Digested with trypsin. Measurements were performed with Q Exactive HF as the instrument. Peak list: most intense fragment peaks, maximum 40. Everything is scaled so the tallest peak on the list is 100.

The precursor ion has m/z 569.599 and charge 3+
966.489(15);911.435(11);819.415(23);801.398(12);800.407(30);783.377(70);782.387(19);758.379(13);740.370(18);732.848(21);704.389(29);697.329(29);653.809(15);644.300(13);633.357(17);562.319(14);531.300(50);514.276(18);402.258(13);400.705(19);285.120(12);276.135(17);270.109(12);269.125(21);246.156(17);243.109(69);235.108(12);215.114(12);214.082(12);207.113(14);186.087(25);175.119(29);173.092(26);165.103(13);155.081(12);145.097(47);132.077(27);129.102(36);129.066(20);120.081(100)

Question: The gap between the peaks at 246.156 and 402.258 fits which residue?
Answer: Observed 156.102, residue mass 156.101, matched to arginine (R).

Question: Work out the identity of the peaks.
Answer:
* 175.119 = y1+ +R
* 246.156 = y2+ +A
* 402.258 = y3+ +R
* 531.300 = y4+ +E
* 800.407 = y7+ +PGD
* 400.705 = y7++
* 653.809 = y12++
* 697.329 = y13++ +S
* 732.848 = y14++ +A
* 243.109 = b3+ +GGQ
* 514.276 = y4-NH3+
* 782.387 = y7-H2O+
* 783.377 = y7-NH3+
* 911.435 = y8-NH3+
* 215.114 = a3+
* 155.081 = int(PG)
* 186.087 = int(GQ)
* 207.113 = int(SF-CO)
* 235.108 = int(SF)
* 270.109 = int(PGD)
* 276.135 = int(FQ)
* 120.081 = Imm-F

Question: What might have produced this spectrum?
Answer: GGQASSGSFQPGDERAR
Match confidence: 99%

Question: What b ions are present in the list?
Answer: b3.

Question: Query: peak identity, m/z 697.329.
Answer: m/z 697.329 is due to y13++, that is, the last 13 residues (SSGSFQPGDERAR), charge 2+.